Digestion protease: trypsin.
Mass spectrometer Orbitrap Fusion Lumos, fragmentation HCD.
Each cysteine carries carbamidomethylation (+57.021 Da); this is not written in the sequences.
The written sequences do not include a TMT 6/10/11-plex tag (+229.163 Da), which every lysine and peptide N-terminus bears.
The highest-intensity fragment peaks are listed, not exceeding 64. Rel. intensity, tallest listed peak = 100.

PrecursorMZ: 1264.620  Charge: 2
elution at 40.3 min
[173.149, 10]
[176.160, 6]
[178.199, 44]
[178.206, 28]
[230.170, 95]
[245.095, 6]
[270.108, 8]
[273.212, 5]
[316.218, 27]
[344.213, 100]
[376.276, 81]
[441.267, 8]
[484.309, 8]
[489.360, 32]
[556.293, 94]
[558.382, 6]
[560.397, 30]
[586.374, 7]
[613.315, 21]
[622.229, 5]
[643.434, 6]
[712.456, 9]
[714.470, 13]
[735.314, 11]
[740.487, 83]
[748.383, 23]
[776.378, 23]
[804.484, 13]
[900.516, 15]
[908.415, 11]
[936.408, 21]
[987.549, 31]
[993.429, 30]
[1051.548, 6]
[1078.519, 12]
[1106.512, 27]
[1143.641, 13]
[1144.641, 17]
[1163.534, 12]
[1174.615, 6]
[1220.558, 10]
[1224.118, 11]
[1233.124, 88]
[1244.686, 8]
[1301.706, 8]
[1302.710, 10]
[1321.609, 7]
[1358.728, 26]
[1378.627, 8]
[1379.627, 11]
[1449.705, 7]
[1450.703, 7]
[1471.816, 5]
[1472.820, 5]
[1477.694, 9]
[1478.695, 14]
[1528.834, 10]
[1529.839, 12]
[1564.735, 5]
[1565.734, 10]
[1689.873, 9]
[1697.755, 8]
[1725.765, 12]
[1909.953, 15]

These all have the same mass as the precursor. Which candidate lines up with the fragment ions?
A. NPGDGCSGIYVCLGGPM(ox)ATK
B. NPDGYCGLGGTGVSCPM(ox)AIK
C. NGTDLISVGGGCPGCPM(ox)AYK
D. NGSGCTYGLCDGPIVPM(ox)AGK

Candidate B: NPDGYCGLGGTGVSCPM(ox)AIK.

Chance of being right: 99%
Peaks accounted for:
whole tag	230.170
internal-PM(ox)	245.095
internal-PDG	270.108
a1+	316.218
b1+	344.213
y1+	376.276
b2+	441.267
y2+	489.360
b3+	556.293
y3+	560.397
b4+	613.315
y4-CH4SO+	643.434
y5-CH4SO+	740.487
a5+	748.383
b5+	776.378
y5+	804.484
y6-CH4SO+	900.516
a6+	908.415
b6+	936.408
y7-CH4SO+	987.549
b7+	993.429
y7+	1051.548
a8+	1078.519
b8+	1106.512
y9-CH4SO+	1143.641
y9-CH4SO+ iso1	1144.641
b9+	1163.534
b10+	1220.558
y10-CH4SO+	1244.686
y11-CH4SO+	1301.706
y11-CH4SO+ iso1	1302.710
b11+	1321.609
y12-CH4SO+	1358.728
b12+	1378.627
b12+ iso1	1379.627
a13+	1449.705
a13+ iso1	1450.703
y13-CH4SO+	1471.816
y13-CH4SO+ iso1	1472.820
b13+	1477.694
b13+ iso1	1478.695
y14-CH4SO+	1528.834
y14-CH4SO+ iso1	1529.839
b14+	1564.735
b14+ iso1	1565.734